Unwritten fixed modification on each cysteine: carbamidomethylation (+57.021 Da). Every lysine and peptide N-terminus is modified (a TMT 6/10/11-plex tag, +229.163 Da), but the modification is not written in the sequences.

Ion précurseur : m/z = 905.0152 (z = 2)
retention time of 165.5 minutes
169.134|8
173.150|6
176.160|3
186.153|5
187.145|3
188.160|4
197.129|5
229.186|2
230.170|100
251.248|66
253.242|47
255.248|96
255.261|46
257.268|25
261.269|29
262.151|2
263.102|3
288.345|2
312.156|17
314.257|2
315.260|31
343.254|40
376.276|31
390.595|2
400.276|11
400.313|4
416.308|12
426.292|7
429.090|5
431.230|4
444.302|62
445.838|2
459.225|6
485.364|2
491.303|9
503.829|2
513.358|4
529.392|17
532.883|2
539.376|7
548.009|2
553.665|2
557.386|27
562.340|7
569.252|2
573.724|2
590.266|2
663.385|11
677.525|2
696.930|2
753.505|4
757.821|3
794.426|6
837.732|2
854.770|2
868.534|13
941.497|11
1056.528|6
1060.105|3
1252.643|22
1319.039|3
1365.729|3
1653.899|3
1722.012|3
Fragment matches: {"cleaved tag": 230.170, "b2": 444.302, "b1": 343.254, "a1": 315.260, "y1": 376.276, "b3": 557.386, "y9": 1252.643, "internal PVD": 312.156, "a3": 529.392, "b6": 868.534, "a2": 416.308, "y6": 941.497, "y4": 663.385, "y2": 491.303, "b3-H2O": 539.376, "b2-H2O": 426.292, "y3": 562.340, "y5": 794.426, "internal PVDF": 459.225, "y7": 1056.528, "b5": 753.505, "y10": 1365.729, "internal PVDFM": 590.266}
Putative peptide: ITLPVDFMTADK
Posterior probability: 0.99
Other candidates: none
Elemental formula: C77[13C]8H139N15[15N]2O23S | Theoretical neutral mass: 1808.0160 Da | Error: -0.1 ppm | Bonds covered: 10 of 11

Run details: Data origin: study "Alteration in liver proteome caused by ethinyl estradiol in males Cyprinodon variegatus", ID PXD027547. The analysed material came from Cyprinodon variegatus. The enzyme used for digestion was trypsin. Instrument = LTQ Orbitrap Elite.